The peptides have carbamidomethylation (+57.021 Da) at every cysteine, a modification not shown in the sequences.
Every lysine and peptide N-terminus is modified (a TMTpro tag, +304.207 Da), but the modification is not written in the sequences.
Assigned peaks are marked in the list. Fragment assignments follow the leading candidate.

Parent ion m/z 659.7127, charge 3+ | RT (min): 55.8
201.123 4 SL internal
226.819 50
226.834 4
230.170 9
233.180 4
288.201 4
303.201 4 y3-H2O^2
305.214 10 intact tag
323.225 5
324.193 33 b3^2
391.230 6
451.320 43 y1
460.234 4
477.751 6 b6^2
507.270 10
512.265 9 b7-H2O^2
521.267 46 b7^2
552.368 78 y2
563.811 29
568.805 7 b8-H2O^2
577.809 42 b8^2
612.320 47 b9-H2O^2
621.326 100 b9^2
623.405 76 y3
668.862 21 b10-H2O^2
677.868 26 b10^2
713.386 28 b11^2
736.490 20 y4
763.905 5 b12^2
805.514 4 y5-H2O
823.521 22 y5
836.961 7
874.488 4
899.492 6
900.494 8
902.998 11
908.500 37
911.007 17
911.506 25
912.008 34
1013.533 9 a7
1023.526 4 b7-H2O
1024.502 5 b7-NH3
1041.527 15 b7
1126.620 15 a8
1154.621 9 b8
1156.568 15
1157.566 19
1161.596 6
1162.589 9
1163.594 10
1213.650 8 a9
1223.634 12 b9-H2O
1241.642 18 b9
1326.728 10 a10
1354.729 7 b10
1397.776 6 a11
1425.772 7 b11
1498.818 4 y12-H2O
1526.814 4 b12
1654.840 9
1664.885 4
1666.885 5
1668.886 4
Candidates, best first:
1) RADYSGSLSLATK: 99%
Mods: only the fixed ones | Intensity explained: 68% | Organism: Bdellovibrio bacteriovorus | Residues whose order the peaks leave open: R1-D3, Y4-G6

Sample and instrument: The sample derives from Bdellovibrio bacteriovorus HD100. Recorded for this sample: strain: HD100 and K-12 MG1655; material: cell pellet; genotype: wild type; medium: Ca/HEPES buffer. Enzymatic digestion was performed using trypsin. The peptides were measured on Orbitrap Fusion Lumos.